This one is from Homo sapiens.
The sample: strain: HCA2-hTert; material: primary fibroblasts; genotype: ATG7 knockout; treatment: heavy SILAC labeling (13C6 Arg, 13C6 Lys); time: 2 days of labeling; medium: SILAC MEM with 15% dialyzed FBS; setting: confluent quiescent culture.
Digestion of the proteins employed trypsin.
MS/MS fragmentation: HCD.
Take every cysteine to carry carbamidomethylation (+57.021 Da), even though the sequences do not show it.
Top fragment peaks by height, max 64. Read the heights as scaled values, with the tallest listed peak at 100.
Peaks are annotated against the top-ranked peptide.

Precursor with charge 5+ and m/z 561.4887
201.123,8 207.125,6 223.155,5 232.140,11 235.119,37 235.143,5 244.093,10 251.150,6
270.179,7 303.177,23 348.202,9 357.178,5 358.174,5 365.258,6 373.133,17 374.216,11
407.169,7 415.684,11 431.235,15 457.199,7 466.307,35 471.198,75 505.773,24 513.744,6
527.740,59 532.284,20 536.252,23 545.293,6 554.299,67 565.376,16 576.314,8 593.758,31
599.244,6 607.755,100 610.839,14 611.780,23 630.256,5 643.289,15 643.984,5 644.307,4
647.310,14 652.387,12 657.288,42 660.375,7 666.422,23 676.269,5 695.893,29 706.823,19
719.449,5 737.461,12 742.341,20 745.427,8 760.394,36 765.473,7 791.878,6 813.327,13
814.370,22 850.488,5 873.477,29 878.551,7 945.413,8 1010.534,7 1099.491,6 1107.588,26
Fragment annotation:
y2 232.140
y3 303.177
y4 374.216
y5 431.235
y6 532.284
y7 647.310
y8 760.394
y9 873.477
y10 1010.534
y10(2+) 505.773
y11 1107.588
y11(2+) 554.299
y12(2+) 610.839
y13(2+) 660.375
y14(2+) 695.893
y15(2+) 745.427
b5 676.269
b6 813.327
b6(2+) 407.169
b7(2+) 471.198
b8(2+) 527.740
b9(2+) 607.755
b10(2+) 657.288
b11(2+) 706.823
b12(2+) 742.341
b13(2+) 791.878
b16(3+) 643.984
y11-18(2+) 545.293
b9-17(2+) 599.244
int PH-28 207.125
int HI-28 223.155
int PH 235.119
int HI 251.150
int VVA 270.179
int LPH 348.202
int PHILD 576.314
Suggested sequence: RTCEEHQLCVVAVLPHILDTGAAGR selected as M+1 [probable, 90%]
Mods: only the fixed ones; Elemental formula: C118H196N38O37S2; Share of listed intensity explained: 70%; Backbone bonds with an ion: 19 of 24; From protein: Protein disulfide-isomerase A6 (PDIA6, Q15084); Location: 289-313; Stretches of unproven order: R1-E5, G24-R25